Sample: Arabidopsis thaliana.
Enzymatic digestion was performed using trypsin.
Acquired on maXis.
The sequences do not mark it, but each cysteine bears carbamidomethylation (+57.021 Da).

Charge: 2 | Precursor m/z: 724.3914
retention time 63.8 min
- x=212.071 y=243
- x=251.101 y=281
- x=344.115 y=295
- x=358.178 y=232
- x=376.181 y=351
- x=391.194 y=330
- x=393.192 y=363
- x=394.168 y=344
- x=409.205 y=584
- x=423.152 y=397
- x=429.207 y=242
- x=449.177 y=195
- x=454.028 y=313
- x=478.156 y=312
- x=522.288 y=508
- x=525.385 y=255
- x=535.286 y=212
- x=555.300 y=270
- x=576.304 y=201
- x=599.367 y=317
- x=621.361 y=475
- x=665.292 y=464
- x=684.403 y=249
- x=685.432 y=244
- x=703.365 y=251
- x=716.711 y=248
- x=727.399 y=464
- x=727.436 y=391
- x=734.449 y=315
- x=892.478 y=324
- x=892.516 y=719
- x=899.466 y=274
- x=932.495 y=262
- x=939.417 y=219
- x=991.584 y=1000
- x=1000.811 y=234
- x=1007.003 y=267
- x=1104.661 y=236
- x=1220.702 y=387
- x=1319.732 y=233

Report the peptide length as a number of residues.
A total of 13 residues.

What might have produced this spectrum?
NNDLVSALVLFDK
Confidence in the match: secure

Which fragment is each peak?
- b2-NH3, 212.07
- b3, 344.12
- y3-H2O, 391.19
- y3, 409.21
- y4, 522.29
- y5, 621.36
- y6, 734.45
- y8, 892.52
- y9, 991.58
- y10, 1104.66

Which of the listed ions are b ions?
b3.

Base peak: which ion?
The peak at m/z 991.584 is assigned to y9, which represents the last 9 residues (VSALVLFDK), charge 1+.